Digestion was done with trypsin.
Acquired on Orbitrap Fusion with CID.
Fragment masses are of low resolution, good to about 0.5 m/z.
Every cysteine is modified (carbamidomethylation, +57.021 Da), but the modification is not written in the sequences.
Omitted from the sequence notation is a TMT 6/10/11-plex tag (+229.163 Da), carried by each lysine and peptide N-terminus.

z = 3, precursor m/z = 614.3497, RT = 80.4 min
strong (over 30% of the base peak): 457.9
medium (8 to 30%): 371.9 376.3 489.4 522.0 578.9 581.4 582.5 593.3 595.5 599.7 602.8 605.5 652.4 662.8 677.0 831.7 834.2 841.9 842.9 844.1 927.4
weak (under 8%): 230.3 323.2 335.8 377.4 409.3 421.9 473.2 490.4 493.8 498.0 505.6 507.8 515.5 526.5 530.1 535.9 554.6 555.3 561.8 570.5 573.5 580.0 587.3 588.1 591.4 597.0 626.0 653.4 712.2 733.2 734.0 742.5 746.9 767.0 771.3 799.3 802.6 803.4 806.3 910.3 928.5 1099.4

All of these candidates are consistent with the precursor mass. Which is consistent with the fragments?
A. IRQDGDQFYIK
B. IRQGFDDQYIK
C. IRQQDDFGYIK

Option A: IRQDGDQFYIK. Matched fragment ions of the b and y series: 13 for A, 9 for B and 6 for C.

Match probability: 0.99
Labelled peaks: b_4++ at 371.9, y_1 at 376.3, y_1 isotope at 377.4, b_6++ at 457.9, y_2 at 489.4, y_2 isotope at 490.4, y_6++ or b_7++ at 522.0, b_8++ at 595.5, y_3 at 652.4, y_3 isotope at 653.4, y_9-H2O++ at 662.8, b_9++ at 677.0, b_4 at 742.5, y_5 at 927.4, y_5 isotope at 928.5